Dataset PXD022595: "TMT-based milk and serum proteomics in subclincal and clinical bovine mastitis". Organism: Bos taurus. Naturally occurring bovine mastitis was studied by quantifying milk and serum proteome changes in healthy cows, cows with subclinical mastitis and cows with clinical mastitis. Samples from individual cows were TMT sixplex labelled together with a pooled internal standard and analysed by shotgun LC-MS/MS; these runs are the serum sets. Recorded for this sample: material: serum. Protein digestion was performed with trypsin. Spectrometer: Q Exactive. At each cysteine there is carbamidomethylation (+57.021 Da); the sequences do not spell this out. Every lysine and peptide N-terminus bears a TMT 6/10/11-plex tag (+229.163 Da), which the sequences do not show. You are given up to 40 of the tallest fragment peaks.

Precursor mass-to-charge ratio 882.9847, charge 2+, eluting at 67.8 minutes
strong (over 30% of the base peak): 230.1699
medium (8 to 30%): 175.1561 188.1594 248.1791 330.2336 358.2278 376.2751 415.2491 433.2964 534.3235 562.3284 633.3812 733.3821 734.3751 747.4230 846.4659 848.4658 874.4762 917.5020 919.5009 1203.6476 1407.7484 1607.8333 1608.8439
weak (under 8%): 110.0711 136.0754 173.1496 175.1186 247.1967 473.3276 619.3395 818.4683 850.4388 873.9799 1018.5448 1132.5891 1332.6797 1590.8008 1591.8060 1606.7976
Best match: QGFGNIATNAEGK
P(correct): 99%
Chemical formula: C71[13C]8H127N19[15N]2O24
Theoretical neutral mass: 1763.9572 Da
Bond coverage: 10 of 12
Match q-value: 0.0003
Residues whose order the peaks leave open: F3-G4, A10-E11
What each peak is:
230.1699: intact tag
433.2964: y2
358.2278: b1
733.3821: b5
376.2751: y1
874.4762: prec-NH3++
919.5009: y7
846.4659: b6
330.2336: a1
848.4658: y6
415.2491: b2
917.5020: b7
1407.7484: y12
633.3812: y4
534.3235: a3
747.4230: y5
1332.6797: b11
873.9799: prec-H2O++
818.4683: a6
1132.5891: b9
619.3395: b4
1018.5448: b8